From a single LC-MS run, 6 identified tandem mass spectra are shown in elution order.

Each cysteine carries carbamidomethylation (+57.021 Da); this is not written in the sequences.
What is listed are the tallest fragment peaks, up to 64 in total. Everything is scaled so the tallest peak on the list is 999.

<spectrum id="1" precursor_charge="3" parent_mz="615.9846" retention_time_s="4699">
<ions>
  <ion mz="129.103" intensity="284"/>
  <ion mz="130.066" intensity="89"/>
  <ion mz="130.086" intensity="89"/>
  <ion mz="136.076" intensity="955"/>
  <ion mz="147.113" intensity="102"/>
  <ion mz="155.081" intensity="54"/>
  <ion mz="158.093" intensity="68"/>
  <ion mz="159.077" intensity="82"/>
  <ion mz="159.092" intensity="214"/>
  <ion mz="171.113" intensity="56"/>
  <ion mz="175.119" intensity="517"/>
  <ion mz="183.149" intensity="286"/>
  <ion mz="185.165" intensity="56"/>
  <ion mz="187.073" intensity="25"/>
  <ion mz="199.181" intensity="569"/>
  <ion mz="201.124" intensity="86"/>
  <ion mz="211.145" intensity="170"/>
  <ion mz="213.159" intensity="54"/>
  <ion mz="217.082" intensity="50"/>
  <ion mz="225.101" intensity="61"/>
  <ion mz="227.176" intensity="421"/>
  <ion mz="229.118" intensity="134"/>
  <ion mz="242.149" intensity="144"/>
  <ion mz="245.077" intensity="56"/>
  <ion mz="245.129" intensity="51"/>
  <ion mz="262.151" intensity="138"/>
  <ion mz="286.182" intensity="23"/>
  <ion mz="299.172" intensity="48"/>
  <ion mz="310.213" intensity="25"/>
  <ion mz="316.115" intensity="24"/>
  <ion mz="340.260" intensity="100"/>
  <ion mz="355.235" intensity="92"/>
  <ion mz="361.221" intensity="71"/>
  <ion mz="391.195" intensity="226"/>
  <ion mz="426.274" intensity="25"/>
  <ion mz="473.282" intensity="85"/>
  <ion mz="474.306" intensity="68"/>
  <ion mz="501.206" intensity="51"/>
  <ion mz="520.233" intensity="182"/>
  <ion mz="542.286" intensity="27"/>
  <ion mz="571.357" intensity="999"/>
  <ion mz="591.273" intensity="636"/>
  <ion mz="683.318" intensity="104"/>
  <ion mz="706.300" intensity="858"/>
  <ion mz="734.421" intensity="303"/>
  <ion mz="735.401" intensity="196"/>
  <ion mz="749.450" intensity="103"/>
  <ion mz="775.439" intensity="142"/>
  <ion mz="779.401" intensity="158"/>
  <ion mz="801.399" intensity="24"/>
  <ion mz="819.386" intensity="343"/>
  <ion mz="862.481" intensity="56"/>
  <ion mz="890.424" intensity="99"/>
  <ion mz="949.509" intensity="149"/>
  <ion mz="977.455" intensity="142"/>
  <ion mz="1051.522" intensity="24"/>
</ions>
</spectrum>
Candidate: ILLLDEATSALDAESER (99%)
PTMs: none
Marked peaks: 175.119 is y1, 391.195 is y3, 520.233 is y4, 591.273 is y5, 706.300 is y6, 819.386 is y7, 890.424 is y8, 977.455 is y9, 227.176 is b2, 340.260 is b3, 158.093 is y1-NH3, 199.181 is a2, 159.077 is internal SA, 187.073 is internal DA, 201.124 is internal LD-CO, 217.082 is internal ES, 229.118 is internal LD, 245.077 is internal DE, 316.115 is internal DEA
Apparently also in the isolation window: LLQAVLDAASQYPLVSR/3 at m/z 615.35, with 262.151 is y2, 355.235 is b3, 361.221 is y3, 426.274 is b4, 474.306 is y4, 571.357 is y5, 734.421 is y6, 862.481 is y7, 949.509 is y8

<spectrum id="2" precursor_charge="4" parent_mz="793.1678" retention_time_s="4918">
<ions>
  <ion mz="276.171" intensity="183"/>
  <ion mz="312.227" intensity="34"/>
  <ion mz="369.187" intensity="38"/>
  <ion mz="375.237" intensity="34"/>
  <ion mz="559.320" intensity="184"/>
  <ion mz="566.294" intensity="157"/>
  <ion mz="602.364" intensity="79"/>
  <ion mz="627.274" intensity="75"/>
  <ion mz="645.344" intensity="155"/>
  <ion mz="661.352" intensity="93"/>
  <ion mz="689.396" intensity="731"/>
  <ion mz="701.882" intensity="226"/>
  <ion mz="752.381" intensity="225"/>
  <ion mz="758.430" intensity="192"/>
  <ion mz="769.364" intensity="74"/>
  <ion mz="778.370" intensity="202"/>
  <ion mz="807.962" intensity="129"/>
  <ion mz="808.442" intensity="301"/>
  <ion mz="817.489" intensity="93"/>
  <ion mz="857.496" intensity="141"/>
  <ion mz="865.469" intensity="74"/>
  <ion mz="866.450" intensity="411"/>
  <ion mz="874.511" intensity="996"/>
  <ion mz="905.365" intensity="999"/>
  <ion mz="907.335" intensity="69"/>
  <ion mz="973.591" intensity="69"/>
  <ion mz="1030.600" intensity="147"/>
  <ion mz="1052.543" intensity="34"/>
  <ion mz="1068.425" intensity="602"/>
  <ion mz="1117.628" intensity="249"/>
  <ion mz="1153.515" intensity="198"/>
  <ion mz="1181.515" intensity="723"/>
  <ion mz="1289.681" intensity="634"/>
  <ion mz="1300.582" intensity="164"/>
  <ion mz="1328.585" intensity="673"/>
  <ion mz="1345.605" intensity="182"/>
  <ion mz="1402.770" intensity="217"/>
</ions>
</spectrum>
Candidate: RPDEEYDYLFKVVLIGDSGVGKSNLLSR (99%)
PTMs: none
Marked peaks: 375.237 is y3, 602.364 is y5, 689.396 is y6, 817.489 is y7, 874.511 is y8, 973.591 is y9, 1030.600 is y10, 1117.628 is y11, 559.320 is y11++, 1289.681 is y13, 645.344 is y13++, 1402.770 is y14, 701.882 is y14++, 758.430 is y15++, 807.962 is y16++, 857.496 is y17++, 369.187 is b3, 627.274 is b5, 905.365 is b7, 1068.425 is b8, 1181.515 is b9, 1328.585 is b10, 778.370 is b12++, 769.364 is b12-H2O++, 1153.515 is a9, 1300.582 is a10, 276.171 is internal FK, 312.227 is internal VVL

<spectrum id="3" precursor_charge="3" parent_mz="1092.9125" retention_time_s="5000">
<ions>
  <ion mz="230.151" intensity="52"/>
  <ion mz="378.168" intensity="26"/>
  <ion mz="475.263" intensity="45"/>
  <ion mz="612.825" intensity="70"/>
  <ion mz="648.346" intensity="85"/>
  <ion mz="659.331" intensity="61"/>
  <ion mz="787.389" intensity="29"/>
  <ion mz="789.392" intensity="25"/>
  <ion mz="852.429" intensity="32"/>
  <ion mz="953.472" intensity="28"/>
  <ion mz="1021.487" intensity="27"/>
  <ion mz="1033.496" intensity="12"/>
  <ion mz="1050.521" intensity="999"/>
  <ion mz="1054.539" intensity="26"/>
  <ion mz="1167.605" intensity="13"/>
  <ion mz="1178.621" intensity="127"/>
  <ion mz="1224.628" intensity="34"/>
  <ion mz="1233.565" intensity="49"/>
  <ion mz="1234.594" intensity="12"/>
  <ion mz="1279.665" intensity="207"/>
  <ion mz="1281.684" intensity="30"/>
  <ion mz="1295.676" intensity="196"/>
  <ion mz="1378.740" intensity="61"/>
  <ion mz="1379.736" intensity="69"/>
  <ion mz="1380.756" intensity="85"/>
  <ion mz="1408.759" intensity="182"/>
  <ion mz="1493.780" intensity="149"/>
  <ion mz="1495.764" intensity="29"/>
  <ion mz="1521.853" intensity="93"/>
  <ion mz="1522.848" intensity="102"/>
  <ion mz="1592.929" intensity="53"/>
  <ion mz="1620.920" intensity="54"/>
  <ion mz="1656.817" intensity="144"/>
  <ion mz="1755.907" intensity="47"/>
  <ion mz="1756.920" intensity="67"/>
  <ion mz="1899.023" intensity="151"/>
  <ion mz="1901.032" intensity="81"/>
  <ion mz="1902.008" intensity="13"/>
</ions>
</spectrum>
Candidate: AITSAYYRGALGALLVYDVTKPTTFENVSR (99%)
PTMs: none
Marked peaks: 475.263 is y4, 852.429 is y7, 953.472 is y8, 1050.521 is y9, 1178.621 is y10, 1279.665 is y11, 1378.740 is y12, 1493.780 is y13, 1656.817 is y14, 1755.907 is y15, 1054.539 is b10, 1167.605 is b11, 1224.628 is b12, 612.825 is b12++, 1295.676 is b13, 648.346 is b13++, 1408.759 is b14, 1521.853 is b15, 1620.920 is b16, 1899.023 is b18, 1033.496 is y9-NH3, 1592.929 is a16, 230.151 is internal TK, 378.168 is internal VYD, 1379.736 is y12 13C, 1522.848 is b15 13C, 1756.920 is y15 13C

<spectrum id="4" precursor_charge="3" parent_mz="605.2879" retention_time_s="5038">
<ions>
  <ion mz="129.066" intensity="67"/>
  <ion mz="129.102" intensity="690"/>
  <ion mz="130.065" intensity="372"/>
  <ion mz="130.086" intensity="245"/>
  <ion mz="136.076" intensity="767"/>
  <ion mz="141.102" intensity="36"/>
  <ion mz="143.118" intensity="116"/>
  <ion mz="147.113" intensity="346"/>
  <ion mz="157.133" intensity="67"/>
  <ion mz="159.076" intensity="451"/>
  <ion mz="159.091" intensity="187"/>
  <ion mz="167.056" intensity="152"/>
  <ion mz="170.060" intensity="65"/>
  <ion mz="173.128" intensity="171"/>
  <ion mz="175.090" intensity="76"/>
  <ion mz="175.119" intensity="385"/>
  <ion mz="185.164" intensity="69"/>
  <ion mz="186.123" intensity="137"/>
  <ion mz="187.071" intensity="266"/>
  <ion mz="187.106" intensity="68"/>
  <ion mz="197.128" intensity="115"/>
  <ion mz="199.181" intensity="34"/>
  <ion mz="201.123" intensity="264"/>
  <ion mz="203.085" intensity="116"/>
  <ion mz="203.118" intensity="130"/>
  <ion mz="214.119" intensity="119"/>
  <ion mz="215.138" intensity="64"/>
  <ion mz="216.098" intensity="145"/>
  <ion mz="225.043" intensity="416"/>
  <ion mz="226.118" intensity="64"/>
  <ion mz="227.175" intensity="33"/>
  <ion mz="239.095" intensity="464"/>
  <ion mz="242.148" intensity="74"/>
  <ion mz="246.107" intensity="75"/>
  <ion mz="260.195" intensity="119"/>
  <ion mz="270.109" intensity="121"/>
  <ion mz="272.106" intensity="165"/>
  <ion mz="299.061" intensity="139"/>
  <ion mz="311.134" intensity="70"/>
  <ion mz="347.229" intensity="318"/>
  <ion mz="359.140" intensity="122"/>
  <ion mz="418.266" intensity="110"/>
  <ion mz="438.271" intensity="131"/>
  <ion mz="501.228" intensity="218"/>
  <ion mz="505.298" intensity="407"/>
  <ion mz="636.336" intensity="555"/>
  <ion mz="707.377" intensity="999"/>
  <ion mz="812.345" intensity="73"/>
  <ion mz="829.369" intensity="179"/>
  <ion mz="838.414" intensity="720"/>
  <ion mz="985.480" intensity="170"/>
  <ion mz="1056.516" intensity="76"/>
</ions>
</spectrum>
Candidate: DATNVEQAFMAMSASIK (99%)
PTMs: none
Marked peaks: 147.113 is y1, 260.195 is y2, 347.229 is y3, 418.266 is y4, 505.298 is y5, 636.336 is y6, 707.377 is y7, 838.414 is y8, 985.480 is y9, 1056.516 is y10, 187.071 is b2, 501.228 is b5, 829.369 is b8, 129.102 is y1-H2O, 130.086 is y1-NH3, 201.123 is y4-NH3++, 270.109 is b3-H2O, 812.345 is b8-NH3, 159.076 is a2, 175.090 is internal MA-CO, 186.123 is internal NV-CO, 203.085 is internal MA, 214.119 is internal NV, 216.098 is internal TN, 246.107 is internal SAS

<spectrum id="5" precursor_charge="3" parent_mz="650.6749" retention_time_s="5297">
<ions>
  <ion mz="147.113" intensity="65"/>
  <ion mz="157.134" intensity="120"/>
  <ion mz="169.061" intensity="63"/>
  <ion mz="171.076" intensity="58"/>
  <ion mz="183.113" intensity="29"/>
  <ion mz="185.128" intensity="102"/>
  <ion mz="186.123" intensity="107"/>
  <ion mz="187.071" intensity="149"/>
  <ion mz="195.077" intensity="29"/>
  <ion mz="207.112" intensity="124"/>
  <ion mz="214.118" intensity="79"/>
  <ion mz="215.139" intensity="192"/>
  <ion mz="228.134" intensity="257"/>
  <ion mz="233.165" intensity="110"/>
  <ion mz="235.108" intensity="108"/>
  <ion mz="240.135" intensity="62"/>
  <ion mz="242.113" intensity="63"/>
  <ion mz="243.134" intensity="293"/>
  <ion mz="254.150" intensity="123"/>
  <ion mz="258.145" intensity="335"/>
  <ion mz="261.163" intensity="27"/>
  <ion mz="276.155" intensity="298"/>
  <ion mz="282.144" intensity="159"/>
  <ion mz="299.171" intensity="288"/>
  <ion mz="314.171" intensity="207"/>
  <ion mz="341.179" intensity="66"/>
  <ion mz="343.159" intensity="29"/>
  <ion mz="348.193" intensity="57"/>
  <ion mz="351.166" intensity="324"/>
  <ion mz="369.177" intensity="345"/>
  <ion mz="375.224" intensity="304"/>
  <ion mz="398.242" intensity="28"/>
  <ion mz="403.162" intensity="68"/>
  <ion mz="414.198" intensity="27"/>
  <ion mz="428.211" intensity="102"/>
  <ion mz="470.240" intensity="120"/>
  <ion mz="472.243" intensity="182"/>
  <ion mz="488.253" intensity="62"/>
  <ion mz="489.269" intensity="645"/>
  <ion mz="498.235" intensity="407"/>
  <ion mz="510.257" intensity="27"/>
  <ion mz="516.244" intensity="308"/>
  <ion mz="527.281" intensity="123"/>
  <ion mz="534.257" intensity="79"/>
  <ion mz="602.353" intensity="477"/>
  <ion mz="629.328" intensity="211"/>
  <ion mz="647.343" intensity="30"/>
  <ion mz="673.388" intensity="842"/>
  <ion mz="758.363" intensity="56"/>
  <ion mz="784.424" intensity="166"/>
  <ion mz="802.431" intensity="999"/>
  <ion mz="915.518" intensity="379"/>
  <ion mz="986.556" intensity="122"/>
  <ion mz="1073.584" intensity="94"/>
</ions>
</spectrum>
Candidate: EGLSFIETSALEALNVEK (99%)
PTMs: none
Marked peaks: 147.113 is y1, 276.155 is y2, 375.224 is y3, 489.269 is y4, 602.353 is y5, 673.388 is y6, 802.431 is y7, 915.518 is y8, 986.556 is y9, 1073.584 is y10, 187.071 is b2, 534.257 is b5, 647.343 is b6, 258.145 is y2-H2O, 472.243 is y4-NH3, 784.424 is y7-H2O, 169.061 is b2-H2O, 282.144 is b3-H2O, 369.177 is b4-H2O, 516.244 is b5-H2O, 629.328 is b6-H2O, 157.134 is internal AL-CO, 185.128 is internal AL, 186.123 is internal NV-CO, 207.112 is internal SF-CO, 214.118 is internal NV, 215.139 is internal IE-CO, 228.134 is internal LN, 235.108 is internal SF, 243.134 is internal IE, 299.171 is internal ALN, 314.171 is internal ALE, 343.159 is internal NVE, 348.193 is internal LSF, 398.242 is internal ALNV, 428.211 is internal EALN

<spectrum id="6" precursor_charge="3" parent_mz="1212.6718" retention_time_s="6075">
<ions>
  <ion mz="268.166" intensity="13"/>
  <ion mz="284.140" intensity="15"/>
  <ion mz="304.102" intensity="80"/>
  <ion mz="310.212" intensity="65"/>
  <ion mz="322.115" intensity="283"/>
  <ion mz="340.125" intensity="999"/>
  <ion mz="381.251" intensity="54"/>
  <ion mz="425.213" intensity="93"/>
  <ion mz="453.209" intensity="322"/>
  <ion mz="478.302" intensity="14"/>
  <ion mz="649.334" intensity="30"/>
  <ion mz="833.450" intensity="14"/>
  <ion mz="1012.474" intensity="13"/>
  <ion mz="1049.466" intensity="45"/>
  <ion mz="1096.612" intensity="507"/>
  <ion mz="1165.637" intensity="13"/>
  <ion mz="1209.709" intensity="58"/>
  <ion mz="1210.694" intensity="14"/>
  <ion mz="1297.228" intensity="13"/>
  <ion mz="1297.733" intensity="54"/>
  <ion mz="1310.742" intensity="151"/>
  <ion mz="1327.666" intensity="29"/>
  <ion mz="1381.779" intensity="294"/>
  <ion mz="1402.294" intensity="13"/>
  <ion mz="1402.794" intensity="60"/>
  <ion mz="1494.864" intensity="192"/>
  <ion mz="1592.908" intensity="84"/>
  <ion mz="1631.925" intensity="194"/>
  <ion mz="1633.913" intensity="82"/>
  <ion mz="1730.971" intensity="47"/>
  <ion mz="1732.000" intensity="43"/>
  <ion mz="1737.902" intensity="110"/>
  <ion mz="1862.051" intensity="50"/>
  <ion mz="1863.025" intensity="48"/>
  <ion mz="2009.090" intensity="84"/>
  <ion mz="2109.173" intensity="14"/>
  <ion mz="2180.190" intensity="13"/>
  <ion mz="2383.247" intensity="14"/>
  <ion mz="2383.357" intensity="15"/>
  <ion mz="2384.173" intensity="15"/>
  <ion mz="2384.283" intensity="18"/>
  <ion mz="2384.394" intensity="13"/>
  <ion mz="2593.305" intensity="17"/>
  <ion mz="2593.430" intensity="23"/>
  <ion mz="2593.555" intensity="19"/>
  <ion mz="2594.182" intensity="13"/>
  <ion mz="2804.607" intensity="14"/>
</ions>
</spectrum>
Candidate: DSHIPVLAPLPIGFAVFMVHLATIPITGTGINPAR (90%)
PTMs: none | Protein's organism: Arabidopsis thaliana
Marked peaks: 1096.612 is y11, 1209.709 is y12, 1381.779 is y14, 1494.864 is y15, 1631.925 is y16, 1730.971 is y17, 1862.051 is y18, 2009.090 is y19, 2593.430 is y25, 1297.228 is y25++, 1402.294 is y27++, 340.125 is b3, 453.209 is b4, 649.334 is b6, 833.450 is b8, 1310.742 is b13, 322.115 is b3-H2O, 425.213 is a4, 268.166 is internal PIG, 310.212 is internal IPV, 381.251 is internal PVLA, 478.302 is internal PVLAP

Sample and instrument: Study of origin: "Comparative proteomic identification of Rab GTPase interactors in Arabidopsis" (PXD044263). The sample was prepared from Arabidopsis thaliana. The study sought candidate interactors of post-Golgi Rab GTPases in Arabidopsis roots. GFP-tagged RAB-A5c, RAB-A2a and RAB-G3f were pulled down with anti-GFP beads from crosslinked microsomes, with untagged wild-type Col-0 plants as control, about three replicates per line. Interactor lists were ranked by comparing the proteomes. Recorded for this sample: strain: Col-0; material: roots; treatment: naphthyl acetic acid; dose: 5 µM; time: 3 days after treatment (17 days growth); medium: 0.3x Murashige and Skoog, 1% sucrose, liquid; extract: anti-GFP co-immunoprecipitation of crosslinked microsomes. Protease used: trypsin. Instrument for these spectra: Q Exactive.